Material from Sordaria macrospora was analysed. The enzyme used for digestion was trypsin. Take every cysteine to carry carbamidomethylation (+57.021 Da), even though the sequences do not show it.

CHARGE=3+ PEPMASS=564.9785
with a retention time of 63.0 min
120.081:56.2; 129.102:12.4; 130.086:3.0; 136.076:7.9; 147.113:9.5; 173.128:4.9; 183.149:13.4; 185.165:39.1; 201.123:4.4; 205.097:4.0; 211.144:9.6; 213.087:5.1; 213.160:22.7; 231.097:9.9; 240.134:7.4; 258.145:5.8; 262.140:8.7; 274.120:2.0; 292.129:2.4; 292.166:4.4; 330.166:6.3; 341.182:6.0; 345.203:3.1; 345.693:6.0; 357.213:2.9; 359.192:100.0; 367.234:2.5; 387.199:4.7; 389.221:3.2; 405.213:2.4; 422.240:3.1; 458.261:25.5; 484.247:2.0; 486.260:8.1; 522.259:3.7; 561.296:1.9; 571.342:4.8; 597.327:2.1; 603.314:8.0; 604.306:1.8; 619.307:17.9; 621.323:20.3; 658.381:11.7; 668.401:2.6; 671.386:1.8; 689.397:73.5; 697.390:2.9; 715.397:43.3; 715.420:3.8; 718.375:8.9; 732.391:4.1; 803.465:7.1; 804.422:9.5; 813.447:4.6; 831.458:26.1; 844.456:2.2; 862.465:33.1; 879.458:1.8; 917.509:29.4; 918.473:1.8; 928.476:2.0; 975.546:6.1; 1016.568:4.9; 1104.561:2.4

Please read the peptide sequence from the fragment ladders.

Precursor (3+) at m/z 564.9785: neutral mass 1691.914 Da.

y series from the C-terminal end, starting value H2O + H+ (19.018):
y1 147.113: +128.095 = K
y2 262.140: +115.027 = D
y3 359.192: +97.052 = P
y4 458.261: +99.069 = V
y5 571.342: +113.081 = L/I
y6 658.381: +87.039 = S
y7 715.397: +57.016 = G
y8 862.465: +147.068 = F
y9 975.546: +113.081 = L/I
Gap from the last y ion to MH+: 717.37 = an unresolved gap

With a proton (1.007) as the starting point, the b ladder from the N-terminus reads:
b2 292.166: +291.159 = a gap consistent with K + Y
b4 522.259: +230.093 = a gap consistent with E + T, or M + V
b5 621.323: +99.064 = V
b6 718.375: +97.052 = P
b7 831.458: +113.083 = L/I

These steps get as far as [291.159][230.093]VPLFGSLVPDK, leaving the gaps open. Any L could be I.

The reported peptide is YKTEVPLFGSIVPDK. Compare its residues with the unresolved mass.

The gap of 291.159 is YK, calculated 291.158.
The gap of 230.093 is TE, calculated 230.090.
Whole peptide: calculated 1691.913 Da, measured 1691.914.

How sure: 99%
Explained peaks: 359.19 -> y3+, 120.08 -> immonium F, 715.40 -> y7+, 862.47 -> y8+, 831.46 -> b7+, 458.26 -> y4+, 621.32 -> b5+, 183.15 -> internal PL-CO, 129.10 -> y1-H2O+, 658.38 -> y6+, 231.10 -> internal TE, 211.14 -> internal PL, 147.11 -> y1+, 718.38 -> b6+, 262.14 -> y2+, 603.31 -> b5-H2O+, 136.08 -> immonium Y, 240.13 -> internal GSI-H2O, 803.47 -> a7+, 330.17 -> internal TEV, 975.55 -> y9+, 341.18 -> y3-H2O+, 258.15 -> internal GSI, 213.09 -> internal PD, 173.13 -> internal SI-CO, 571.34 -> y5+, 813.45 -> b7-H2O+, 292.17 -> b2+, 201.12 -> internal SI, 205.10 -> internal FG, 522.26 -> b4+, 130.09 -> y1-NH3+, 357.21 -> internal GSIV, 697.39 -> y7-H2O+, 1104.56 -> b10-H2O+, 292.13 -> internal FGS, 405.21 -> internal LFGS, 844.46 -> y8-H2O+, 274.12 -> internal FGS-H2O
Apparently also in the isolation window: IVLDPGLGFAK [z=2] - 213.16 -> b2+, 422.24 -> y4+, 689.40 -> y7+, 804.42 -> y8+, 917.51 -> y9+